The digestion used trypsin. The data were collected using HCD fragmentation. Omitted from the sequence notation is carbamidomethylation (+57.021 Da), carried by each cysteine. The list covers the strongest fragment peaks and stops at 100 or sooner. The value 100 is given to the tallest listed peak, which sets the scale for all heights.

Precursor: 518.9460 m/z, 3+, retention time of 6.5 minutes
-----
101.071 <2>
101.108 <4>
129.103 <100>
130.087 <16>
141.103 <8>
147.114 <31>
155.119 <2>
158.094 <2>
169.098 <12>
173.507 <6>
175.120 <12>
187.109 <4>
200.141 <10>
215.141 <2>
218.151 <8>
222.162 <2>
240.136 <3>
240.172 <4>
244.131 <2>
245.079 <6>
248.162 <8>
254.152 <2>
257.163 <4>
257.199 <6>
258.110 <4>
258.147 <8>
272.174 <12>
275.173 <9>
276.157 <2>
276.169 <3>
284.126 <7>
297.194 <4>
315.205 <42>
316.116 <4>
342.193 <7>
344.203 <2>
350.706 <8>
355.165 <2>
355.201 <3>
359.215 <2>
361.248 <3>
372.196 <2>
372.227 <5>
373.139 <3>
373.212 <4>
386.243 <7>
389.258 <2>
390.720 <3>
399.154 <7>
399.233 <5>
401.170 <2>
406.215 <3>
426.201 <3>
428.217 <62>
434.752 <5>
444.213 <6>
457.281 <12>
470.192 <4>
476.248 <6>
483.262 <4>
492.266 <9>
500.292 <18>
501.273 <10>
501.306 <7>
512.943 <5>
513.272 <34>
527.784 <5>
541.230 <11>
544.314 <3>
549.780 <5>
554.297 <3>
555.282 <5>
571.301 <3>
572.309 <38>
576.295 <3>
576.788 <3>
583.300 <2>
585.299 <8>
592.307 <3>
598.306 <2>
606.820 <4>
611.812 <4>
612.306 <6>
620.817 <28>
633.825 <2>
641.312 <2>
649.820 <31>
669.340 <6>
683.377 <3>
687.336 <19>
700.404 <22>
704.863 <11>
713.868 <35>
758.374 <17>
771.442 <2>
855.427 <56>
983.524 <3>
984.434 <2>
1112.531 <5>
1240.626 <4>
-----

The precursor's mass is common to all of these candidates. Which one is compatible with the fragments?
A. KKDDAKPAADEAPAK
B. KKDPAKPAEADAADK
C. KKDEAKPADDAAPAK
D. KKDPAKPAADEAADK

Candidate C. In terms of matched b and y ions, the counts are 17 for A, 9 for B, 30 for C and 9 for D.

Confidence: 0.99
Fragment annotation:
129.103	b2^2+
428.217	y9^2+
855.427	y9
315.205	y3
572.309	b5
713.868	y14^2+
513.272	parent-NH3^3+
649.820	y13^2+
147.114	y1
620.817	b12^2+
700.404	b6
687.336	y7
758.374	y8
130.087	y1-NH3
457.281	y5
169.098	int PA
704.863	b14^2+
541.230	int PADDAA
200.141	y2-H2O
501.273	b4
492.266	b9^2+
585.299	b11^2+
218.151	y2
350.706	b6^2+
141.103	int PA-CO
386.243	y4
399.154	int PADD
342.193	b6-NH3^2+
284.126	int PAD
257.199	b2
669.340	b13^2+
612.306	b12-NH3^2+
444.213	int KDEA
476.248	y14^3+
245.079	int DE
434.752	b8^2+
549.780	b10^2+
555.282	b5-NH3
399.233	b7^2+
512.943	parent-H2O^3+
372.227	b3
527.784	y11^2+
240.172	b2-NH3
611.812	b12-H2O^2+
297.194	y3-H2O
316.116	int DEA
470.192	int PADDA
258.110	int DAA
1240.626	b12
483.262	b4-H2O
101.108	a1
240.136	int AAP
355.201	b3-NH3
592.307	y12^2+
983.524	b9
683.377	b6-NH3
576.295	b11-H2O^2+
554.297	b5-H2O
576.788	b11-NH3^2+
390.720	b7-NH3^2+
544.314	a5
373.139	int ADDA
583.300	y12-H2O^2+
244.131	int KD
355.165	int DAAP
641.312	y13-NH3^2+